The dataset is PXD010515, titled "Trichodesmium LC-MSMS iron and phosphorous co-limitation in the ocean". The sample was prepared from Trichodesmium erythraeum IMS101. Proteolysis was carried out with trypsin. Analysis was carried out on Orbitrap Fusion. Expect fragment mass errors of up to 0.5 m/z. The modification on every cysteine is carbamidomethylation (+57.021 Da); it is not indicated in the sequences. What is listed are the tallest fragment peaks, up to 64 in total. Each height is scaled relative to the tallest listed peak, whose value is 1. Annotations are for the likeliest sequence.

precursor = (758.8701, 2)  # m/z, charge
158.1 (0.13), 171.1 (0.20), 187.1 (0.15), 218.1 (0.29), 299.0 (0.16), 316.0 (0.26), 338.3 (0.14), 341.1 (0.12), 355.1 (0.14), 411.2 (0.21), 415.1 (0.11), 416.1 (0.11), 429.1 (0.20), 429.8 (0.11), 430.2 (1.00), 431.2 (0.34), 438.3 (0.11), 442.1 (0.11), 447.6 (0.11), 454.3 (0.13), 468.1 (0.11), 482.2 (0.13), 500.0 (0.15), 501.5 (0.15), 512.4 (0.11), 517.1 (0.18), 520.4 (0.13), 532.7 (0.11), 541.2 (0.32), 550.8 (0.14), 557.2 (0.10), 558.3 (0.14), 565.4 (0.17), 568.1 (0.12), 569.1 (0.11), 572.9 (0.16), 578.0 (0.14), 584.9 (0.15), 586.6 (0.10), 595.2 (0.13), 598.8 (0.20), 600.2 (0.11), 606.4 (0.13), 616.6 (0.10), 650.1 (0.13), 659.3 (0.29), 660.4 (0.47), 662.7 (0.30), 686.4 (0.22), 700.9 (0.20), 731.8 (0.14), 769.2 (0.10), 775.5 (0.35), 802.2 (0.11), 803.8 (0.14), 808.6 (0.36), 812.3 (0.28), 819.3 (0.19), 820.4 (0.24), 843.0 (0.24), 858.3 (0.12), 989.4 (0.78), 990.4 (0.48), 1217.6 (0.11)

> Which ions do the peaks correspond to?
218.1 = y2 +AK | 430.2 = y4 +PD | 558.3 = y5 +Q | 659.3 = y6 +T | 819.3 = y7 +C | 989.4 = y9 +GI | 1217.6 = y11 +EV | 171.1 = b2 +IG | 429.1 = b4 +EE | 858.3 = b8 | 541.2 = y5-NH3 | 411.2 = b4-H2O | 557.2 = a6 | 431.2 = y4 iso1 | 990.4 = y9 iso1

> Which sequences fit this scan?
IGEEVGICTQPDAK
Reliability: 99%
Other contenders: n/a

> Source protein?
D-fructose 1,6-bisphosphatase class 2/sedoheptulose 1,7-bisphosphatase (Tery_0948, Q117I5), residues 68 to 81.

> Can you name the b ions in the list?
b2, b4 and b8.